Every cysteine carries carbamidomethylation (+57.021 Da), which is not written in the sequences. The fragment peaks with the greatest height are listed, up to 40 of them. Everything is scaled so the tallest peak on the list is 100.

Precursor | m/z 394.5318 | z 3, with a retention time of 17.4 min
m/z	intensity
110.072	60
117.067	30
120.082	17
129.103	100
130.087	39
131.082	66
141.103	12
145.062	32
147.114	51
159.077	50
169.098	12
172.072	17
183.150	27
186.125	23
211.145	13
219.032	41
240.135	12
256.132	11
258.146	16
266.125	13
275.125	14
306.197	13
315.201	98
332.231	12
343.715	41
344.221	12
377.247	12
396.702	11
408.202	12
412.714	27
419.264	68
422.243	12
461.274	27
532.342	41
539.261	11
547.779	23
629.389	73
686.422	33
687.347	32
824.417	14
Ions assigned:
147.114,y1
422.243,y3
258.146,b2
129.103,y1-H2O
130.087,y1-NH3
240.135,b2-H2O
120.082,imm F
Peptide candidates: {"KEASGGETFQK": 0.90}
PTMs: none
Calculated mass: 1180.5724 Da
Share of listed intensity explained: 20%
Backbone bonds with an ion: 3 of 10
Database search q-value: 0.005
Organism: Mus musculus
Measured neutral mass: 1180.574 Da

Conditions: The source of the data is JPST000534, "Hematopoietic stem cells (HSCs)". The specimen is from Mus musculus. Sample conditions: material: hematopoietic stem cells. Digestion of the proteins employed trypsin. The instrument in this experiment was Orbitrap Fusion Lumos.